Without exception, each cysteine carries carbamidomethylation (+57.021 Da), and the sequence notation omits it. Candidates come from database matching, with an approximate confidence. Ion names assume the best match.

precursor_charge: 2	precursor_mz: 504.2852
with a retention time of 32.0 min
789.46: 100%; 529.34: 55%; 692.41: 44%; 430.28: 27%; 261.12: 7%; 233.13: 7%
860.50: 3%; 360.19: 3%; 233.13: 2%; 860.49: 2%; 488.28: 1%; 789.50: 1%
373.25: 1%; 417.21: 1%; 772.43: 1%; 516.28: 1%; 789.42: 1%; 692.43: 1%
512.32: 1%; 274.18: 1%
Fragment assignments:
y2: 274.18
y3: 373.25
y4: 430.28
y5: 529.34
y6: 692.41
y7: 789.46
y8: 860.50
y5-NH3: 512.32
y7-NH3: 772.43
internal PY-CO: 233.13
internal PY: 261.12
internal PYV: 360.19
internal PYVG: 417.21
Matches:
* FAPYVGVVR - confident
Modified residues: none
Elemental formula: C49H74N12O11
Theoretical neutral mass: 1006.5600 Da
Precursor error: -4.1 ppm
Bonds covered: 7 of 8
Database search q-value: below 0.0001
Source protein: Copper resistance protein B (CCNA_01016, A0A0H3C699)
Position in protein: 267-275
Species: Caulobacter vibrioides
Cleavage: one end was not made by the enzyme

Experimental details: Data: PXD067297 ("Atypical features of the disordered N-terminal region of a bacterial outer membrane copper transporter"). Sample: Caulobacter vibrioides NA1000. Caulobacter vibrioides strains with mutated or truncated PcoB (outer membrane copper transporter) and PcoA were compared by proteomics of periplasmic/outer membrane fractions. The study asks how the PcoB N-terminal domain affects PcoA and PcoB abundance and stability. Sample conditions: strain: NA1000; medium: PYE. Protease for the digest: trypsin. The peptides were measured on timsTOF Pro.